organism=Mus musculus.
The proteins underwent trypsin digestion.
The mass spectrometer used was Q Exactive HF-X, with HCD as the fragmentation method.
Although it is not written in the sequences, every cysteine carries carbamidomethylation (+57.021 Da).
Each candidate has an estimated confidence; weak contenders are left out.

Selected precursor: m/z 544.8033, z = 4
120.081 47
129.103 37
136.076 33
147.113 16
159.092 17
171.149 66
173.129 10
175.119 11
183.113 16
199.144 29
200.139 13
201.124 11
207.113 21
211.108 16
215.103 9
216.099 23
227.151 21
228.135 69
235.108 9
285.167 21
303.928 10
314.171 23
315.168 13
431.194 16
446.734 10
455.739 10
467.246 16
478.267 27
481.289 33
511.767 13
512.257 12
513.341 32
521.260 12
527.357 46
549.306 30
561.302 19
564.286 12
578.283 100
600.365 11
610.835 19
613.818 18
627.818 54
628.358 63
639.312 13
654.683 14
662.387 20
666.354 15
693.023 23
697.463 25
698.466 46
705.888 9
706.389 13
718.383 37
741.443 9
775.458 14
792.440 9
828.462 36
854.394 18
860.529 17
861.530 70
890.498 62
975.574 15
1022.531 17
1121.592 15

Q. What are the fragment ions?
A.
y1 +R: 175.119
y6: 792.440
y8 +TE: 1022.531
y8^2: 511.767
y9 +V: 1121.592
y9^2: 561.302
y10^2 +V: 610.835
y12^2 +SQ: 718.383
b2 +RQ: 285.167
b4 +PV: 481.289
b5 +F: 628.358
b6 +I: 741.443
y11-NH3^2: 666.354
a5: 600.365
internal-SQV: 315.168
imm F: 120.081

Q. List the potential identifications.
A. RQPVFISQVVTEKDFLNR
Confidence: high
Probably co-isolated: VVDLLAPYAK (2+, m/z 544.82): y1 147.113, b2 199.144, b3 314.171, y4 478.267, y5 549.306, y6 662.387, y8 890.498